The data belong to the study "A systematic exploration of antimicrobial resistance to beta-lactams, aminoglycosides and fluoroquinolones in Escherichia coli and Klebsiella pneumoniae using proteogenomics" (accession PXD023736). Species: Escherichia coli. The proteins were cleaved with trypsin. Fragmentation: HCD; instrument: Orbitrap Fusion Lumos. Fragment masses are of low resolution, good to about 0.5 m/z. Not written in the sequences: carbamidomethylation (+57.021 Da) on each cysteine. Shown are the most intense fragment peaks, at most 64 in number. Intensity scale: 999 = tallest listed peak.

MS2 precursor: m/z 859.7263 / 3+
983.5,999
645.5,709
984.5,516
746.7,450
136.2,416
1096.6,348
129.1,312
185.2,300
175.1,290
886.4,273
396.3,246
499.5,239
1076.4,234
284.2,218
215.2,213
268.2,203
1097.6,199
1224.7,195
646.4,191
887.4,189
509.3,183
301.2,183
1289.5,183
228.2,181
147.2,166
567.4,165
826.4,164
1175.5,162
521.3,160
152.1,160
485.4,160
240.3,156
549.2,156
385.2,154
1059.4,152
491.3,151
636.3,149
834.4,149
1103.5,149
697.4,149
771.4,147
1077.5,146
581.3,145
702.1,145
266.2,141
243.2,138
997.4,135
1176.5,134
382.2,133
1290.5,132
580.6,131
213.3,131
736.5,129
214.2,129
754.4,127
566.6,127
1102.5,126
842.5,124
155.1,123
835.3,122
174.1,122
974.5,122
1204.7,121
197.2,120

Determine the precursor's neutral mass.
2576.157 Da, obtained as 3 × (m/z − 1.00728).

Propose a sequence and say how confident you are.
TSEELHHYYEIVW[Trp->Kynurenin]DEEQTHK (90%)

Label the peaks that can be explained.
- y1, 147.2
- y2, 284.2
- y3, 385.2
- y6, 771.4
- y7, 886.4
- y8, 1076.4
- y9, 1175.5
- y19 3+, 826.4
- b6, 697.4
- b7, 834.4
- b8, 997.4
- b8 2+, 499.5
- b10, 1289.5
- b10 2+, 645.5
- b11 2+, 702.1
- b17 2+, 1096.6
- y1-H2O, 129.1
- y2-H2O, 266.2
- y8-NH3, 1059.4
- y6-NH3 or y17 3+, 754.4
- imm(Y), 136.2
- y7 13C, 887.4
- y8 13C, 1077.5
- y9 13C, 1176.5
- b10 13C, 1290.5

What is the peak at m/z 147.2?
The ion y1 accounts for m/z 147.2: the last residue (K), charge 1+.

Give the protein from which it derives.
UPF0227 protein YcfP (ycfP, P0A8E3), residues 143 to 162.

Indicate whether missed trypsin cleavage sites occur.
No.